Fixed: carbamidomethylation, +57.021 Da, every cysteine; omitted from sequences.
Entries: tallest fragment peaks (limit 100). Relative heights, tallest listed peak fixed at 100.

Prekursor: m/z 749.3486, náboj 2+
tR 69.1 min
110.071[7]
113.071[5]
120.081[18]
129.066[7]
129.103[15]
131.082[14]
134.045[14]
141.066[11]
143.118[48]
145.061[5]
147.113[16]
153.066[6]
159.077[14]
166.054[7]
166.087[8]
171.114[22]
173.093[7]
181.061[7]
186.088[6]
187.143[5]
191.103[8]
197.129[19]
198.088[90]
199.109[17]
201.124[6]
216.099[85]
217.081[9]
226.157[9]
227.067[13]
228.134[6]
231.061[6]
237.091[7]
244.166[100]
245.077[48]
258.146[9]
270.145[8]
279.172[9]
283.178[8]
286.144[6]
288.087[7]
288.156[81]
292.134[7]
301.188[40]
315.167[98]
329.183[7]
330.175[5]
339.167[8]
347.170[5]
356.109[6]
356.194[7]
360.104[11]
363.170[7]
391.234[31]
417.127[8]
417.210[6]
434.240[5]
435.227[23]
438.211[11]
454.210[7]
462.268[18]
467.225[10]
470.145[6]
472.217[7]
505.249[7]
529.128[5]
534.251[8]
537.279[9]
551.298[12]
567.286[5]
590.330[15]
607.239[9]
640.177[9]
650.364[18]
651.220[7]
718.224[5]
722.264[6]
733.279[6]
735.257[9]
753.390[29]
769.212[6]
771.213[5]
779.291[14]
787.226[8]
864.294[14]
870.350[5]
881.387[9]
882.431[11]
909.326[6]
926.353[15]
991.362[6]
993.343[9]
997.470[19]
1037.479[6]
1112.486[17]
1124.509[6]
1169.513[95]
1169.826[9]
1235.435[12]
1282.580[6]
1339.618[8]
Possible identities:
- ASGLGDDEYQAFPK: almost certain
Theoretical neutral mass: 1496.6783 Da
Precursor error: +2.9 ppm
Intensity explained: 51%
Backbone bonds with an ion: 12 of 13
Taxon: Danio rerio
Neutral mass: 1496.683 Da
Peak annotations: 147.113 -> y1, 244.166 -> y2, 391.234 -> y3, 462.268 -> y4, 590.330 -> y5, 753.390 -> y6, 882.431 -> y7, 997.470 -> y8, 1112.486 -> y9, 1169.513 -> y10, 1339.618 -> y12, 159.077 -> b2, 216.099 -> b3, 329.183 -> b4, 129.103 -> y1-H2O, 226.157 -> y2-H2O, 141.066 -> b2-H2O, 198.088 -> b3-H2O, 131.082 -> a2, 301.188 -> a4, 228.134 -> internal GLG, 258.146 -> internal SGL, 315.167 -> internal SGLG, 347.170 -> internal QAF, 360.104 -> internal DDE, 363.170 -> internal YQA, 417.127 -> internal GDDE, 120.081 -> immonium F

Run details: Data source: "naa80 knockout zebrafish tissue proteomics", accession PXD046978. Sample from Danio rerio. Recorded for this sample: material: gut; genotype: wild type. The digestion used trypsin. MS/MS on Orbitrap Exploris 480, fragmentation by HCD.